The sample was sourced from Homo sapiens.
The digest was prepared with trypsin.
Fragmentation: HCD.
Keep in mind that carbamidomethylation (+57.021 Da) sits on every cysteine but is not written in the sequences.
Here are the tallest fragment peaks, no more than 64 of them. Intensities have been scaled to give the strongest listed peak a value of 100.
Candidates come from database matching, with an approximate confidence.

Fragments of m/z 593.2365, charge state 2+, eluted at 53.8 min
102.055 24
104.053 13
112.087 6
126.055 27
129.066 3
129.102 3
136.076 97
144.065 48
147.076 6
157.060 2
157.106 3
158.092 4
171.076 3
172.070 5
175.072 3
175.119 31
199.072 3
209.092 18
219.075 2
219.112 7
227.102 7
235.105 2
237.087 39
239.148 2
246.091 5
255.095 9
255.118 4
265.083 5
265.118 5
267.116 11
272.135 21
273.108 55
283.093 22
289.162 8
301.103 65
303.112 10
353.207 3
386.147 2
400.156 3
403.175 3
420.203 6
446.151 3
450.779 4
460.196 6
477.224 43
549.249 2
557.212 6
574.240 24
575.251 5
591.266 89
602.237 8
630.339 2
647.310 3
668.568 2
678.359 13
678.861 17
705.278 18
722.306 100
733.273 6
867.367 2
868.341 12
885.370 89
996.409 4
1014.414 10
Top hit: (+42.01)-EEYMNGMNR
Match confidence: confident, 99%
PTMs: acetylation on the N-terminus | Monoisotopic mass: 1184.4590 Da | Precursor mass error: -0.5 ppm | Matched intensity: 77% | Backbone bonds with an ion: 8 of 8 | From protein: Alpha-S1-casein (CSN1S1, P47710) | Residues: 43-51 | Organism: Homo sapiens | Precursor neutral mass: 1184.458 Da | Stretches of unproven order: none
Identified fragments:
m/z 102.055: imm(E)
m/z 104.053: imm(M)
m/z 112.087: imm(R-NH3)
m/z 136.076: imm(Y)
m/z 144.065: a1
m/z 158.092: y1-NH3
m/z 172.070: internal NG
m/z 175.119: y1
m/z 246.091: internal MN
m/z 272.135: y2-NH3
m/z 273.108: a2
m/z 283.093: b2-H2O
m/z 289.162: y2
m/z 301.103: b2
m/z 303.112: internal MNG
m/z 403.175: y3-NH3
m/z 420.203: y3
m/z 446.151: b3-H2O
m/z 460.196: y4-NH3
m/z 477.224: y4
m/z 574.240: y5-NH3
m/z 591.266: y5
m/z 705.278: y6-NH3
m/z 722.306: y6
m/z 868.341: y7-NH3
m/z 885.370: y7
m/z 996.409: y8-H2O
m/z 1014.414: y8